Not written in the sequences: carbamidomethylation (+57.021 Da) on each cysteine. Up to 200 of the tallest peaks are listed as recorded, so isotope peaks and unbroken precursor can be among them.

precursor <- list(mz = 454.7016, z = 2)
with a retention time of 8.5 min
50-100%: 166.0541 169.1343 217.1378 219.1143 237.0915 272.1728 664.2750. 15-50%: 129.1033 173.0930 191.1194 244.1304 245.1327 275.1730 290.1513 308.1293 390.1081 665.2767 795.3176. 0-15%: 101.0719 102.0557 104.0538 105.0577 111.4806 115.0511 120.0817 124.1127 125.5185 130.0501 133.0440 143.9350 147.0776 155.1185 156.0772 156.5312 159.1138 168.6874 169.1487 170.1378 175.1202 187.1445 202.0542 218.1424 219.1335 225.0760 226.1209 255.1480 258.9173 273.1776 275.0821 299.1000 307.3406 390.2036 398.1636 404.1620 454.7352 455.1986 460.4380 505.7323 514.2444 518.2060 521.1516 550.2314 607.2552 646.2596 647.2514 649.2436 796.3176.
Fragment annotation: 147.0776 = y1 +Q, 275.1730 = y2 +K, 390.2036 = y3 +D, 550.2314 = y4 +C, 607.2552 = y5 +G, 664.2750 = y6 +G, 795.3176 = y7 +M, 398.1636 = y7++, 245.1327 = b2 +IM, 130.0501 = y1-NH3, 646.2596 = y6-H2O, 647.2514 = y6-NH3, 217.1378 = a2, 275.0821 = GGC internal, 390.1081 = GGCD internal, 404.1620 = CDK internal, 101.0719 = imm. Q, 104.0538 = imm. M, 133.0440 = imm. C(cam), 218.1424 = a2 13C, 665.2767 = y6 13C, 796.3176 = y7 13C
Assignment: IMGGCDKQ, 99%
PTMs: only the fixed ones
Calculated mass: 907.3892 Da
Precursor error: -0.6 ppm
Bond coverage: 7 of 7
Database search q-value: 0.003
Observed mass: 907.389 Da
Stretches of unproven order: none

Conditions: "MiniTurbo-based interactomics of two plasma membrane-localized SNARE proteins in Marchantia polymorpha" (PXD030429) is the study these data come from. The sample was prepared from Marchantia polymorpha. Enzyme used for proteolysis: trypsin. Acquisition details: instrument Q Exactive, fragmentation HCD.